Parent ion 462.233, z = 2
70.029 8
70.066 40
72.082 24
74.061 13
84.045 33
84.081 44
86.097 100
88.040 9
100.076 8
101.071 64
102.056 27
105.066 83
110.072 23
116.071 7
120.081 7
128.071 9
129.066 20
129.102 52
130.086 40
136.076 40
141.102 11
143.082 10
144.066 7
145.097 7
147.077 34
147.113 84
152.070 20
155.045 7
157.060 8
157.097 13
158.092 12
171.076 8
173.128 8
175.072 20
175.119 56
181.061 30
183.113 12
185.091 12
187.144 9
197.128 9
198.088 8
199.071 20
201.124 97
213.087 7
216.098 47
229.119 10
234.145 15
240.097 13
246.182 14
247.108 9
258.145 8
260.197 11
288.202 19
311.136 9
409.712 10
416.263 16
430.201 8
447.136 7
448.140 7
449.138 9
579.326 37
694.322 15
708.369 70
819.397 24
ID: SQEYQIR
Certainty: secure, 99%
Next best: none in contention
Share of listed intensity explained: 38% | Backbone bonds with an ion: 5 of 6 | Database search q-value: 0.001 | Protein: Beta-hexosaminidase A (hex-1, Q22492) | Residues: 154-160 | Measured neutral mass: 922.451 Da
Identified fragments: 84.045 = immonium E-18; 86.097 = immonium L/I; 101.071 = immonium Q; 102.056 = immonium E; 136.076 = immonium Y; 158.092 = y(1)-17; 175.119 = y(1); 198.088 = b(2)-18; 199.071 = b(2)-17; 216.098 = b(2); 288.202 = y(2); 409.712 = y(6)-18^2; 416.263 = y(3); 579.326 = y(4); 708.369 = y(5); 819.397 = y(6)-17

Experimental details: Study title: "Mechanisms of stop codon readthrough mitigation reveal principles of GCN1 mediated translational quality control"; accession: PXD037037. Species in the dataset: Caenorhabditis elegans and Homo sapiens. Enzyme: trypsin. Peptides were fragmented with HCD and the spectra were recorded on Q Exactive HF.